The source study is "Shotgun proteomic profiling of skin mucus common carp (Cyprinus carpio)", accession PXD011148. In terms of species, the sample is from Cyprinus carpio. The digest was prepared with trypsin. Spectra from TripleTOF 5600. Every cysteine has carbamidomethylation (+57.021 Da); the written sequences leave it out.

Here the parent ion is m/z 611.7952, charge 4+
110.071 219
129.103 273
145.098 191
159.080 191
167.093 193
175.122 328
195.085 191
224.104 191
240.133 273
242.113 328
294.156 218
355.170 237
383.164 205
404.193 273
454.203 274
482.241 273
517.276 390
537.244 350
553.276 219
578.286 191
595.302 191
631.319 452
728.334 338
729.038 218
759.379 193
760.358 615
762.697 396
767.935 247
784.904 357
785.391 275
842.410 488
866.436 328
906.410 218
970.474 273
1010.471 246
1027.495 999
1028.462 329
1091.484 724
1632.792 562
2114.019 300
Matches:
1) ASTASTGHVLGNEKGQM(ox)QNLNDR	near certain
Chemical formula: C97H162N34O38S | Calculated mass: 2443.1510 Da | Explained intensity: 59% | Bond coverage: 13 of 22 | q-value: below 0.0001 | Order taken from the database: A1-S2, S5-H8, G11-K14, G15-Q16, N21-D22
Fragment assignments: y1 = 175.122, y3 = 404.193, y4 = 517.276, y5 = 631.319, y6 = 759.379, y7 = 906.410, y9 = 1091.484, y13++ = 760.358, y14 = 1632.792, y15++ = 866.436, y19 = 2114.019, y20+++ = 729.038, y21+++ = 762.697, b2 = 159.080, y8-CH4SO = 970.474, y9-CH4SO = 1027.495, y9-H2O++ = 537.244, b3-H2O = 242.113, internal GHV = 294.156, imm(H) = 110.071